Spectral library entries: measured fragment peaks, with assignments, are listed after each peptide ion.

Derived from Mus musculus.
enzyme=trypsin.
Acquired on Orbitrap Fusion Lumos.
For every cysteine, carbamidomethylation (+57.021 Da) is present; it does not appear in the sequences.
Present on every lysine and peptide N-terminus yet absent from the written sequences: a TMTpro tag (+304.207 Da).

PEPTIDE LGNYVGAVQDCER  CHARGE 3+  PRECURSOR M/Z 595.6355
mz=1033.470 int=4.6 (y9)
mz=934.403 int=60.0 (y8)
mz=928.468 int=4.7
mz=917.376 int=3.0 (y8-NH3)
mz=908.514 int=7.4 (b6)
mz=877.381 int=5.5 (y7)
mz=806.344 int=12.8 (y6)
mz=752.425 int=52.9 (b4)
mz=724.430 int=26.2 (a4)
mz=707.276 int=23.1 (y5)
mz=690.250 int=7.8 (y5-NH3)
mz=689.266 int=3.8 (y5-H2O)
mz=669.400 int=7.9
mz=666.410 int=3.3
mz=661.384 int=4.1
mz=649.383 int=3.4
mz=604.398 int=3.4
mz=589.362 int=100.0 (b3)
mz=588.360 int=6.0
mz=579.218 int=13.9 (y4)
mz=564.404 int=2.5
mz=562.192 int=4.3 (y4-NH3)
mz=561.367 int=10.6 (a3)
mz=544.341 int=2.9
mz=538.351 int=10.0
mz=475.319 int=16.2 (b2)
mz=468.277 int=9.5
mz=464.192 int=26.8 (y3)
mz=451.319 int=25.0
mz=447.165 int=5.0 (y3-NH3)
mz=442.272 int=5.0
mz=440.282 int=6.1
mz=420.241 int=4.1
mz=418.298 int=26.1 (b1)
mz=404.282 int=3.0
mz=393.213 int=5.1
mz=390.303 int=6.7 (a1)
mz=388.288 int=3.6
mz=387.096 int=3.3
mz=345.137 int=2.5 (y5-H2O++)
mz=323.225 int=8.1
mz=321.208 int=2.4
mz=305.214 int=22.4 (whole tag)
mz=304.161 int=3.2 (y2)
mz=290.113 int=2.8 (y4++)
mz=290.080 int=3.3 (internal CE)
mz=278.683 int=3.1
mz=248.193 int=2.8
mz=244.092 int=3.1 (internal QD)
mz=232.140 int=2.7
mz=230.170 int=16.3
mz=228.134 int=8.3 (internal VQ)
mz=226.082 int=2.4
mz=199.071 int=2.6
mz=183.113 int=5.0
mz=175.119 int=20.7 (y1)
mz=159.091 int=3.1
mz=158.092 int=4.3 (y1-NH3)
mz=157.097 int=2.9 (internal VG)
mz=143.118 int=2.6
mz=136.075 int=66.5 (Y immonium)
mz=120.081 int=8.5
mz=119.049 int=3.2
mz=110.071 int=18.0
Confidence in the match: high, 99%

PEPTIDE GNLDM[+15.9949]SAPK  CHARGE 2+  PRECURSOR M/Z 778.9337
mz=1537.766 int=3.8
mz=1336.738 int=64.7
mz=1320.715 int=3.6
mz=1263.691 int=4.7
mz=1189.464 int=3.6
mz=1009.492 int=4.9 (b7)
mz=945.494 int=20.4 (b7-CH4SO)
mz=938.456 int=7.3 (b6)
mz=927.485 int=6.5
mz=917.499 int=8.3
mz=911.354 int=3.9
mz=904.505 int=8.0 (y6-CH4SO)
mz=881.312 int=3.7
mz=874.456 int=26.7 (b6-CH4SO)
mz=856.446 int=8.6
mz=851.423 int=4.4 (b5)
mz=846.465 int=4.9
mz=789.478 int=15.4 (y5-CH4SO)
mz=787.426 int=11.9 (b5-CH4SO)
mz=763.925 int=3.8
mz=755.342 int=3.7
mz=746.933 int=13.2 (prec-CH4SO++)
mz=714.412 int=5.3
mz=706.439 int=7.6 (y4)
mz=704.388 int=46.5 (b4)
mz=676.394 int=16.9 (a4)
mz=664.213 int=3.6
mz=639.904 int=3.5
mz=632.404 int=4.0
mz=619.408 int=18.3 (y3)
mz=589.362 int=15.2 (b3)
mz=565.208 int=3.3
mz=561.366 int=10.4 (a3)
mz=548.372 int=100.0 (y2)
mz=546.356 int=4.1
mz=476.278 int=24.7 (b2)
mz=451.318 int=14.0 (y1)
mz=450.461 int=3.4
mz=448.284 int=8.0 (a2)
mz=436.993 int=3.6
mz=392.250 int=18.1
mz=388.287 int=6.1
mz=376.231 int=3.7
mz=362.233 int=18.0 (b1)
mz=319.820 int=3.4
mz=319.209 int=5.6
mz=305.214 int=16.8 (whole tag)
mz=276.216 int=4.8
mz=232.176 int=6.5
mz=230.169 int=32.8
mz=181.587 int=8.6
mz=175.118 int=4.5
mz=148.934 int=3.9
mz=148.925 int=3.4
mz=148.916 int=3.6
mz=148.907 int=3.3
mz=148.895 int=8.7
mz=148.885 int=15.2
mz=148.874 int=23.7
mz=148.854 int=13.9
mz=148.852 int=12.8
mz=148.845 int=7.8
mz=148.835 int=5.7
mz=138.003 int=3.6
Confidence in the match: high, 99%

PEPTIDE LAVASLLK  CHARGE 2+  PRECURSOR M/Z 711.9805
mz=1267.831 int=54.8
mz=1262.816 int=9.3
mz=1195.596 int=8.6
mz=1193.788 int=4.1
mz=1126.575 int=3.2
mz=1005.661 int=7.2 (y7)
mz=972.640 int=10.2 (b7)
mz=963.511 int=17.6
mz=962.510 int=10.5
mz=951.468 int=6.7
mz=934.624 int=6.4 (y6)
mz=859.556 int=11.1 (b6)
mz=848.466 int=31.3
mz=841.545 int=11.6 (b6-H2O)
mz=836.393 int=5.3
mz=835.555 int=17.1 (y5)
mz=831.563 int=2.9 (a6)
mz=807.531 int=5.9
mz=806.528 int=3.8
mz=764.519 int=14.6 (y4)
mz=746.472 int=21.1 (b5)
mz=741.421 int=18.3
mz=735.383 int=100.0
mz=728.461 int=7.3 (b5-H2O)
mz=707.389 int=9.2
mz=693.446 int=18.9
mz=677.487 int=7.4 (y3)
mz=675.433 int=6.9
mz=659.440 int=21.1 (b4)
mz=606.341 int=19.3
mz=588.403 int=24.9 (b3)
mz=564.403 int=40.4 (y2)
mz=560.408 int=5.6 (a3)
mz=507.273 int=22.7
mz=489.335 int=37.4 (b2)
mz=468.277 int=3.5
mz=461.339 int=3.4 (a2)
mz=451.319 int=87.1 (y1)
mz=442.273 int=6.5
mz=418.298 int=41.5 (b1)
mz=392.246 int=3.4
mz=390.303 int=15.7 (a1)
mz=388.287 int=8.9
mz=347.135 int=9.4
mz=330.108 int=3.2
mz=323.224 int=7.3
mz=305.214 int=25.3 (whole tag)
mz=250.118 int=3.3
mz=232.177 int=5.7
mz=230.170 int=29.4
mz=228.134 int=6.4
mz=227.102 int=4.0
mz=215.139 int=4.4
mz=213.087 int=2.9
mz=201.123 int=3.0 (internal SL)
mz=197.128 int=3.7
mz=183.149 int=3.9
mz=175.119 int=5.6
mz=173.149 int=4.1
mz=173.128 int=4.1 (internal SL-CO)
mz=159.091 int=3.2
mz=136.075 int=24.9
mz=120.080 int=11.0
mz=110.071 int=10.1
Confidence in the match: high, 99%

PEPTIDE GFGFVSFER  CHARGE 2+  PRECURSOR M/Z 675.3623
mz=1220.587 int=9.4
mz=1194.596 int=75.7
mz=1192.590 int=100.0
mz=1175.570 int=28.0
mz=1172.560 int=3.5
mz=1120.554 int=5.5
mz=1045.508 int=3.4
mz=988.487 int=3.3 (y8)
mz=922.473 int=6.5
mz=899.495 int=4.3 (b6)
mz=881.483 int=4.7 (b6-H2O)
mz=841.420 int=3.5 (y7)
mz=812.462 int=4.8 (b5)
mz=809.386 int=4.6
mz=776.409 int=3.6
mz=713.394 int=14.5 (b4)
mz=706.377 int=2.5
mz=705.374 int=2.4
mz=686.383 int=12.4
mz=685.398 int=4.7 (a4)
mz=678.448 int=2.8
mz=662.320 int=2.4
mz=659.441 int=4.4
mz=637.329 int=3.2 (y5)
mz=603.378 int=2.3
mz=576.331 int=5.5
mz=566.326 int=7.7 (b3)
mz=565.364 int=3.2
mz=558.274 int=2.7
mz=548.373 int=10.9
mz=546.357 int=9.4
mz=539.315 int=5.6
mz=538.262 int=4.1 (y4)
mz=531.382 int=3.2
mz=468.766 int=2.3
mz=451.320 int=21.6
mz=447.288 int=2.4
mz=434.203 int=2.2 (y3-NH3)
mz=433.273 int=2.9
mz=418.299 int=12.0
mz=412.224 int=6.0
mz=404.282 int=4.5
mz=390.303 int=3.1
mz=388.288 int=5.3
mz=376.252 int=6.1
mz=362.236 int=3.1 (b1)
mz=323.225 int=3.7
mz=316.165 int=2.5
mz=305.214 int=14.3 (whole tag)
mz=287.135 int=2.7 (y2-NH3)
mz=269.124 int=3.1
mz=235.107 int=2.6
mz=232.177 int=2.6
mz=230.170 int=11.5
mz=226.118 int=2.4
mz=177.102 int=2.4
mz=175.119 int=27.3 (y1)
mz=159.092 int=3.9
mz=158.092 int=3.9 (y1-NH3)
mz=136.076 int=6.7
mz=120.081 int=24.1 (F immonium)
mz=116.070 int=3.2
mz=112.087 int=2.3 (R-NH3 immonium)
mz=110.071 int=12.7
Confidence in the match: high, 99%

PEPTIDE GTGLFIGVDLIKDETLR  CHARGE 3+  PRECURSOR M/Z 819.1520
mz=2299.314 int=100.0
mz=2295.300 int=19.5
mz=1823.052 int=15.7 (y13)
mz=1675.983 int=16.1 (y12)
mz=1562.902 int=58.1 (y11)
mz=1561.907 int=15.9
mz=1538.817 int=9.2
mz=1481.778 int=12.7
mz=1406.805 int=28.4 (y9)
mz=1291.788 int=52.0 (y8)
mz=1244.639 int=17.4
mz=1178.701 int=10.4 (y7)
mz=1168.555 int=11.2
mz=1164.654 int=23.5 (b9)
mz=1135.666 int=50.8
mz=1067.512 int=15.1
mz=1065.621 int=15.9 (y6)
mz=1049.506 int=26.6
mz=1005.493 int=46.2
mz=1000.549 int=10.4
mz=956.408 int=10.1
mz=950.562 int=13.3 (b7)
mz=929.515 int=12.1
mz=893.539 int=15.6 (b6)
mz=876.453 int=10.0
mz=805.416 int=13.1
mz=801.455 int=17.7
mz=780.456 int=58.5 (b5)
mz=752.461 int=11.0 (a5)
mz=750.467 int=9.3
mz=748.396 int=9.5
mz=695.298 int=17.9
mz=682.424 int=12.3
mz=677.356 int=10.0
mz=673.399 int=17.6
mz=667.392 int=12.0
mz=633.388 int=57.4 (b4)
mz=633.320 int=11.4 (y5)
mz=605.393 int=13.1 (a4)
mz=574.330 int=24.0
mz=548.372 int=17.0
mz=533.325 int=12.6
mz=520.304 int=23.9 (b3)
mz=518.293 int=70.5 (y4)
mz=451.319 int=56.1
mz=435.257 int=11.4
mz=418.297 int=11.9
mz=389.250 int=13.2 (y3)
mz=388.288 int=10.6
mz=376.251 int=9.8
mz=362.235 int=13.7 (b1)
mz=305.214 int=34.9 (whole tag)
mz=288.202 int=14.2 (y2)
mz=282.181 int=14.9
mz=230.170 int=46.3
mz=197.128 int=9.8
mz=175.118 int=50.6 (y1)
mz=169.133 int=10.9
mz=169.097 int=19.4
mz=158.092 int=9.2 (y1-NH3)
mz=155.081 int=10.2
mz=136.075 int=48.0
mz=120.080 int=61.2 (F immonium)
mz=110.071 int=11.3
Confidence in the match: high, 99%